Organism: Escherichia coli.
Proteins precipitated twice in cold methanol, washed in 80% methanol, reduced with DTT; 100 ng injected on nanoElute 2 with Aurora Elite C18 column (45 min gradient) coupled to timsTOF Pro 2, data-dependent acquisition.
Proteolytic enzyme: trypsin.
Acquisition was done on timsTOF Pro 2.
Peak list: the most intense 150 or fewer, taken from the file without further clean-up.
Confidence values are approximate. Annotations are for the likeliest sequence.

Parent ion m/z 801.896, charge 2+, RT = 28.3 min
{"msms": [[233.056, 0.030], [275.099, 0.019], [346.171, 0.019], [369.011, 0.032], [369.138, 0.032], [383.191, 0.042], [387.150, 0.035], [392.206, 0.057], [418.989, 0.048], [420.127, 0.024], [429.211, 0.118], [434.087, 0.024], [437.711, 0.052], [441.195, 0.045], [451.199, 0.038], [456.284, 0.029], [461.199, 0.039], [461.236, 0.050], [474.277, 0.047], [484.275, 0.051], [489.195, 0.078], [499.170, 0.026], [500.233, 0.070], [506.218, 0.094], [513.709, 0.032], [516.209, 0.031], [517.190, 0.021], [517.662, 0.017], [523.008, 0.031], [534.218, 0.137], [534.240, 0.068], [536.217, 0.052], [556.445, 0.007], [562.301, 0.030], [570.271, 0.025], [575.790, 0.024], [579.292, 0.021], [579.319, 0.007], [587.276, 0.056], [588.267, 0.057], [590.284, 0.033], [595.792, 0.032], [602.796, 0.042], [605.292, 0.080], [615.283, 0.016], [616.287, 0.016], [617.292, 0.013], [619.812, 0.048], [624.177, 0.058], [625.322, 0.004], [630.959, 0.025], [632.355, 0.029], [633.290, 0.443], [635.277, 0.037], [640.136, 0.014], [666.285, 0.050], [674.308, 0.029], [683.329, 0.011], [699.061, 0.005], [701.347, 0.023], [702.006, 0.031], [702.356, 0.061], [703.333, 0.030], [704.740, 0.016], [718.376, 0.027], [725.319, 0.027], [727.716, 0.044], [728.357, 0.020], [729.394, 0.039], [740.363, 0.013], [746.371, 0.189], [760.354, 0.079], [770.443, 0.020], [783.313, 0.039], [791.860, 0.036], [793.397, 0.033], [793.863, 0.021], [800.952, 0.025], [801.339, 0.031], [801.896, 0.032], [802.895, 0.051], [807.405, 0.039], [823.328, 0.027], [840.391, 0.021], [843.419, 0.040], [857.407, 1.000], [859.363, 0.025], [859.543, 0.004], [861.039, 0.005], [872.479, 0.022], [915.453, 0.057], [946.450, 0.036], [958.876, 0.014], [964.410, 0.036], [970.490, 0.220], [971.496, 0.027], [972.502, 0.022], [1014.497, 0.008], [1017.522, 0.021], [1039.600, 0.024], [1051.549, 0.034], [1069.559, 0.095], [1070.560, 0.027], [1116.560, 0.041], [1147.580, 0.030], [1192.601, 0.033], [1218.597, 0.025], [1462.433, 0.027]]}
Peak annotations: y6+ = 703.333, y7+ = 760.354, y8+ = 857.407, y8++ = 429.211, y9+ = 970.490, y10+ = 1069.559, b4+ = 387.150, b5+ = 534.218, b6+ = 633.290, b7+ = 746.371, b8+ = 843.419, y10-H2O+ = 1051.549, b4-H2O+ = 369.138, b5-H2O+ = 516.209, b7-H2O+ = 728.357, a6+ = 605.292, a7+ = 718.376, int. VDFV = 461.236, y9+ iso1 = 971.496, y9+ iso2 = 972.502, y10+ iso1 = 1070.560
Suggested sequence: DGVDFVIPGNDDAIR
ID confidence: 0.90
Monoisotopic mass: 1601.7686 Da
Share of listed intensity explained: 49%
Bonds covered: 6 of 14
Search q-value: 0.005
Species: Escherichia coli
Measured neutral mass: 1601.777 Da
Specificity: one end was not made by the enzyme
Order taken from the database: D1-D4, N10-R15